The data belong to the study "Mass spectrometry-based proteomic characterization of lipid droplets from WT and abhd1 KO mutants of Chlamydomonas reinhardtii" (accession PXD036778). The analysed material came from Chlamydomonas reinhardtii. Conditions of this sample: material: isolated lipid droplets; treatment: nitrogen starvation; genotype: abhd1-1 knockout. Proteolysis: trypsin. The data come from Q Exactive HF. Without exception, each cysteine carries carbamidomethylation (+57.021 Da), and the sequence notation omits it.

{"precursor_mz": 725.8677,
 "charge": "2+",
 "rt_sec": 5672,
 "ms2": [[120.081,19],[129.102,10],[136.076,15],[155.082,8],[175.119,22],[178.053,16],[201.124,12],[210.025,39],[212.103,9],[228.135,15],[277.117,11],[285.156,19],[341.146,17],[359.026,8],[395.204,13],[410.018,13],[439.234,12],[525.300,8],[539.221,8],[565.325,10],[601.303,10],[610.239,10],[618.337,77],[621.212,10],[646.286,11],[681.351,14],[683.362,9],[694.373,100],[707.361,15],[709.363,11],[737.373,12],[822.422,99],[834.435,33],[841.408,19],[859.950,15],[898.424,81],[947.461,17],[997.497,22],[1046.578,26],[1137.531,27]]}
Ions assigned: y5 565.325, y7 841.408, y8 898.424, y9 997.497, b2 155.082, b3 212.103, b4 341.146, y1-H2O 129.102, y6-H2O 694.373, y8-CH4SO 834.435, y10-CH4SO 1046.578, imm. F 120.081
Match: GPGELVGEM(ox)ALFSK - 99%
Molecular formula: C64H103N15O21S
Monoisotopic mass: 1449.7174 Da
Precursor error: +2.4 ppm
Explained intensity: 39%
From protein: Uncharacterized protein (CHLRE_10g428650v5, A0A2K3D9N8)
Position in protein: 640-653
Order taken from the database: G1-P2, E8-M9, A10-K14